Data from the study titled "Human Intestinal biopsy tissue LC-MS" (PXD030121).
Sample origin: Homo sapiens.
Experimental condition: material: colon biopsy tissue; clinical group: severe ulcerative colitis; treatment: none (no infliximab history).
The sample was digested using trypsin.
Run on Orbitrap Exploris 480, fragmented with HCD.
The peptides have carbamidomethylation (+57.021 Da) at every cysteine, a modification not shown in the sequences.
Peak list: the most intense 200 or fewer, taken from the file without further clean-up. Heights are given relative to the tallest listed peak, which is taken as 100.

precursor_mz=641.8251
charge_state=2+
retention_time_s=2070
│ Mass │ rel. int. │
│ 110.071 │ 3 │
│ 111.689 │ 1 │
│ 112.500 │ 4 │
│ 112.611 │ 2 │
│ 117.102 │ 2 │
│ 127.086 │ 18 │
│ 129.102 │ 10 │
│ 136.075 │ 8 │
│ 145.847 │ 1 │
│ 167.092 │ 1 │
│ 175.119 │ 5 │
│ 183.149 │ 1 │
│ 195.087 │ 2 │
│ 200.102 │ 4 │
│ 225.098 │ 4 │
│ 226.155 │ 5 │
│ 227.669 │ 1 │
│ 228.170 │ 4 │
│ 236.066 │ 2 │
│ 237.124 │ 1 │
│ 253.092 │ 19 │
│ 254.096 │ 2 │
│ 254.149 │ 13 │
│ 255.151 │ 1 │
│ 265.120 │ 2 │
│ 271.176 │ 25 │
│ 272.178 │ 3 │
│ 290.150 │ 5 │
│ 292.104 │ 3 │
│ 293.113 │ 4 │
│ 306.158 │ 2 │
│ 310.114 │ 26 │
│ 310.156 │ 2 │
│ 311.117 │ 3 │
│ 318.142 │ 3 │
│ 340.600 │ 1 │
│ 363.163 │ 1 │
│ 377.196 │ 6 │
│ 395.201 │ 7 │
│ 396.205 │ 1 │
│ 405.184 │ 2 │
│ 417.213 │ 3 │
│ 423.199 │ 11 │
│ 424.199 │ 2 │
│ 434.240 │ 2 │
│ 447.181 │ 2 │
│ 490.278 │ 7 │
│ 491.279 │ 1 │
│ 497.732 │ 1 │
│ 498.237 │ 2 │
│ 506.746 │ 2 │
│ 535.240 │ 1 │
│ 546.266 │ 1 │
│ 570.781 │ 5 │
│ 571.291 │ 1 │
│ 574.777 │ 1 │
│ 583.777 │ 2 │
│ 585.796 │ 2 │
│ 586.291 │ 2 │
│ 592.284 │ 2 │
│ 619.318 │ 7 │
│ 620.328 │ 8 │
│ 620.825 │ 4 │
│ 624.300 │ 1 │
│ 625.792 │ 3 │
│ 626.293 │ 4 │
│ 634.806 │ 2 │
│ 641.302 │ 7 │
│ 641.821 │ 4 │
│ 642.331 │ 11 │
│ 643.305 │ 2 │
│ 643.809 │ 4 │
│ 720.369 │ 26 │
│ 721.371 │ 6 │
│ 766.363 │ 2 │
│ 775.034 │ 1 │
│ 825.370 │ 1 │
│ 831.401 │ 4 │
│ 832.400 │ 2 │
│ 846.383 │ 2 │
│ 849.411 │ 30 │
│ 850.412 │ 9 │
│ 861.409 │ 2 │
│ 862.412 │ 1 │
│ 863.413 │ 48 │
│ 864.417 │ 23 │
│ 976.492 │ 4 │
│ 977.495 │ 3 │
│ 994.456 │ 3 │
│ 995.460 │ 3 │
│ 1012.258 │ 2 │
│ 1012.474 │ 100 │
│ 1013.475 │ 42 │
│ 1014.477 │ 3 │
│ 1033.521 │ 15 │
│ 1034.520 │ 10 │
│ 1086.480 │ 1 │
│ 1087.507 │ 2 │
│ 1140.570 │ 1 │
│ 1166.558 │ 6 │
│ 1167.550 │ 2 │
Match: VK(carb)YETELAMR
Estimated confidence: moderate, 70%
Could also be: (carb)-VKYETELAMR (very weak, 15%)
Source protein: Keratin, type I cytoskeletal 18 (KRT18, P05783)
Protein positions: 166-175
Taxon: Homo sapiens
Precursor neutral mass: 1281.636 Da
Peak labels (top candidate): 175.119 y1 | 306.158 y2 | 377.196 y3 | 490.278 y4 | 619.318 y5 | 720.369 y6 | 849.411 y7 | 1012.474 y8 | 506.746 y8 2+ | 592.284 y9 2+ | 271.176 b2 | 434.240 b3 | 831.401 y7-H2O | 994.456 y8-H2O | 497.732 y8-H2O 2+ | 1166.558 y9-NH3 | 583.777 y9-NH3 2+ | 254.149 b2-NH3 | 417.213 b3-NH3 | 641.821 precursor 2+ | 293.113 int YE | 136.075 immonium Y | 255.151 b2-NH3 M+1 | 272.178 b2 M+1 | 491.279 y4 M+1 | 721.371 y6 M+1 | 832.400 y7-H2O M+1 | 850.412 y7 M+1 | 995.460 y8-H2O M+1 | 1013.475 y8 M+1 | 1014.477 y8 M+2